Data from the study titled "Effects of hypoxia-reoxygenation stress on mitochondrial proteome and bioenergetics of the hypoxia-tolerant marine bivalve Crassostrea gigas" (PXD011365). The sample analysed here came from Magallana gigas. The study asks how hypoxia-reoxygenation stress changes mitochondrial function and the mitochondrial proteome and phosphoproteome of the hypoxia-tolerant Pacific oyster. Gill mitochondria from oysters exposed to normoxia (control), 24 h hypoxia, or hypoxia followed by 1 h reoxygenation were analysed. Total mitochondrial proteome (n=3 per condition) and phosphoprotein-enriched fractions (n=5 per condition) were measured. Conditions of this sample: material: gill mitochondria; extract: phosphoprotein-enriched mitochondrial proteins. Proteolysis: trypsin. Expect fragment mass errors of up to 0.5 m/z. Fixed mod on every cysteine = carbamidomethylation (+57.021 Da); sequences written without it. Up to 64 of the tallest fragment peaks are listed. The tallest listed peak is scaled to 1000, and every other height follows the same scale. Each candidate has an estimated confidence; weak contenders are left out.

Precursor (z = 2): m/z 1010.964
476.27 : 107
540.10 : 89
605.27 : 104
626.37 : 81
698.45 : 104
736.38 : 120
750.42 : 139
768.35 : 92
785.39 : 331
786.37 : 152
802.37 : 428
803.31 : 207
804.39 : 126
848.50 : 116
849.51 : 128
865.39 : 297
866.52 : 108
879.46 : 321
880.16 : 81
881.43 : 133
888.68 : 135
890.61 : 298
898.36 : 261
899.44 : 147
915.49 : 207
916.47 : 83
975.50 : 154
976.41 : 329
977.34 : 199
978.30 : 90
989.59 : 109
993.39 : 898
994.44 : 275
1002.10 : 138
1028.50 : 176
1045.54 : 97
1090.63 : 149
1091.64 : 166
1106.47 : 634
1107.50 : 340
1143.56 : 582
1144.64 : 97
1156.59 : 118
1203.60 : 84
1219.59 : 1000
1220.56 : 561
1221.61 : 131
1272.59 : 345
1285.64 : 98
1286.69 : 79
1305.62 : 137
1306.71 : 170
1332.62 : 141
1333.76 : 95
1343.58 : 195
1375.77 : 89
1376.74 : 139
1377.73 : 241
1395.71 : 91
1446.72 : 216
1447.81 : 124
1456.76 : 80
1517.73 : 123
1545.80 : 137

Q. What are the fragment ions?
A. 476.27 y4; 605.27 y5; 736.38 y6; 865.39 y7; 993.39 y8; 1106.47 y9; 1219.59 y10; 1332.62 y11; 1446.72 y12; 1517.73 y13; 888.68 y15++; 802.37 b7; 915.49 b8; 1028.50 b9; 1156.59 b10; 1285.64 b11; 1545.80 b13; 976.41 y8-NH3; 879.46 y15-H2O++; 785.39 b7-NH3; 898.36 b8-NH3; 1002.10 prec-H2O++; 786.37 b7-NH3 iso1; 803.31 b7 iso1; 866.52 y7 iso1; 899.44 b8-NH3 iso1; 916.47 b8 iso1; 977.34 y8-NH3 iso1; 994.44 y8 iso1; 1107.50 y9 iso1; 1220.56 y10 iso1; 1286.69 b11 iso1; 1333.76 y11 iso1; 1447.81 y12 iso1

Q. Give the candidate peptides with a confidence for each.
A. NMEEANIILQEMEEEAK
Confidence: firm